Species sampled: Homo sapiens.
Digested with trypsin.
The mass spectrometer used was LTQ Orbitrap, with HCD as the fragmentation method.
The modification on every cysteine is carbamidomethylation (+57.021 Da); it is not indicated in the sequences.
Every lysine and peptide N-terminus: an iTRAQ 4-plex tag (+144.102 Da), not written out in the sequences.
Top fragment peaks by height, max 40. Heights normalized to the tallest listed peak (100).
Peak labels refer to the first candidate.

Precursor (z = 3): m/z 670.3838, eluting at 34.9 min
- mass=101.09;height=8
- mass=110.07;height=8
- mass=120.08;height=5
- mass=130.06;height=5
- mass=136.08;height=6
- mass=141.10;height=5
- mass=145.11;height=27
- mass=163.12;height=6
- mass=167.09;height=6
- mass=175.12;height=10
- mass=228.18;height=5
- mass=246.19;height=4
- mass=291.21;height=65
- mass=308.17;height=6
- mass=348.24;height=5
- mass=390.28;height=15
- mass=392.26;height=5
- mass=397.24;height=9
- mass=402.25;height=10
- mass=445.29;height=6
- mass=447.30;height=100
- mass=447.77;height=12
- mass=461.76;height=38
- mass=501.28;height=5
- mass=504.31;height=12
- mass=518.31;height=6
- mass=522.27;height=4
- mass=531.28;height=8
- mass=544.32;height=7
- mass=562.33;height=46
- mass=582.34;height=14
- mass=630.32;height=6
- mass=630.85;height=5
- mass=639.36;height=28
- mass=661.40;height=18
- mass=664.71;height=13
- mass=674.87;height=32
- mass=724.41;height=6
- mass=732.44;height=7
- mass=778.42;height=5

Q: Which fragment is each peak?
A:
291.21	y1
390.28	y2
447.30	y3
562.33	y4
661.40	y5
732.44	y6
308.17	b1
397.24	b4 2+
461.76	b5 2+
518.31	b6 2+
582.34	b7 2+
639.36	b8 2+
674.87	b9 2+
724.41	b10 2+
544.32	y4-H2O
630.85	b8-NH3 2+
664.71	p-NH3 3+
402.25	internal KE
136.08	Imm-Y
145.11	intact tag

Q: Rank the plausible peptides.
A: YVNKEIQNAVN[Deamidated]GVK (prob. 99%)